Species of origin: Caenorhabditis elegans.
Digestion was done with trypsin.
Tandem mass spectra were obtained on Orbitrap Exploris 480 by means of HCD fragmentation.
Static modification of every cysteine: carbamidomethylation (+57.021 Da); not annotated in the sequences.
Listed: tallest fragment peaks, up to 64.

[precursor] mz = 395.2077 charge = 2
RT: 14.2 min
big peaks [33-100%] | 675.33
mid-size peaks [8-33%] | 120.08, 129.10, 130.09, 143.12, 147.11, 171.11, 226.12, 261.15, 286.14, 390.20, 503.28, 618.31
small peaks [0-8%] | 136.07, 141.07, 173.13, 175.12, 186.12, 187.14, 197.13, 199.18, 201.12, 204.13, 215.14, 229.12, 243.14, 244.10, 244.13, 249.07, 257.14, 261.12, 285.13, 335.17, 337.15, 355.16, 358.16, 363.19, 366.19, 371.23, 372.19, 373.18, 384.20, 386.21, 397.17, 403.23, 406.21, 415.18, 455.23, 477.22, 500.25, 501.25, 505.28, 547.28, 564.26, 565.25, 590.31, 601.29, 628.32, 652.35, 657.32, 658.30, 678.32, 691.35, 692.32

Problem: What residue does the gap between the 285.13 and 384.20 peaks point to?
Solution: Delta = 99.07; match: valine (V) (residue mass 99.07).

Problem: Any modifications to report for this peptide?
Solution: No, there is none to report.

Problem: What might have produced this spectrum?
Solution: HFVAMGK (secure, 99%)

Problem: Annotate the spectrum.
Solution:
| m/z | ion |
|---|---|
| 147.11 | y1 |
| 204.13 | y2 |
| 335.17 | y3 |
| 406.21 | y4 |
| 505.28 | y5 |
| 652.35 | y6 |
| 285.13 | b2 |
| 384.20 | b3 |
| 455.23 | b4 |
| 129.10 | y1-18 |
| 130.09 | y1-17 |
| 186.12 | y2-18 |
| 366.19 | b3-18 |
| 257.14 | a2 |
| 120.08 | imm. F |

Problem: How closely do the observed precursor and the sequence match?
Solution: Calc. m/z 395.2074, error +0.7 ppm.

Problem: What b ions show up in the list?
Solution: b2, b3 and b4.

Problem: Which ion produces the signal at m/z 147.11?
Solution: The ion y1 gives the peak at m/z 147.11; it corresponds to the last residue (K), charge 1+.

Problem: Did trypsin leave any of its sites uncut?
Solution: None present.